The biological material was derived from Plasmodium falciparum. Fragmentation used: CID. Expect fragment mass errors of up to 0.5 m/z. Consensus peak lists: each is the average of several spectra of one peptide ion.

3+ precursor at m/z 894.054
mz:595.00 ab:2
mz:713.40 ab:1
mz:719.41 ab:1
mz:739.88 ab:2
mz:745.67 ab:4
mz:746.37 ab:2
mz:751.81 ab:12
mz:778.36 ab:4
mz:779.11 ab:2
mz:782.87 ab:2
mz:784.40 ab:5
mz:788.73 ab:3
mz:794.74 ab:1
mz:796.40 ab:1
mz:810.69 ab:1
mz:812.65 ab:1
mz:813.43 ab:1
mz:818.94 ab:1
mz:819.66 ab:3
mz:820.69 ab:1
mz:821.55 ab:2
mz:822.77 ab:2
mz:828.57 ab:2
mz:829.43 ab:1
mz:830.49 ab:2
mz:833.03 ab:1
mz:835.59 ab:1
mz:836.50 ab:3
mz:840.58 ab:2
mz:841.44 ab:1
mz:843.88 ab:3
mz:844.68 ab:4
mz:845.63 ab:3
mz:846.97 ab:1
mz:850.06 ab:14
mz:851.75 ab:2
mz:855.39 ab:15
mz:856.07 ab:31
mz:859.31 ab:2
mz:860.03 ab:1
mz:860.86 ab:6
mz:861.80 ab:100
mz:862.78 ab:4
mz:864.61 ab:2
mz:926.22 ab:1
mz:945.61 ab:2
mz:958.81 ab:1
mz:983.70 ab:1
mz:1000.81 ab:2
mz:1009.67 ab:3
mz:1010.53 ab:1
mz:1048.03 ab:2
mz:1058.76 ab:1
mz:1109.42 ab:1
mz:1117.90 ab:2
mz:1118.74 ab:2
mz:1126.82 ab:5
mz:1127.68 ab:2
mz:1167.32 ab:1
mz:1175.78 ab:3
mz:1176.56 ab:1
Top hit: SNEPHTETNS(+79.97)SIDKDDVNKNNNK, 0.45 or SNEPHTETNSS(+79.97)IDKDDVNKNNNK, 0.45
Fragment annotation (first sequence):
* 830.49 = y7
* 595.00 = y10²⁺
* 751.81 = y19³⁺
* 1175.78 = y20²⁺
* 843.88 = y15-H3PO4²⁺
* 1009.67 = y18-H3PO4²⁺
* 819.66 = b15-H3PO4²⁺
* 861.80 = precursor-H3PO4³⁺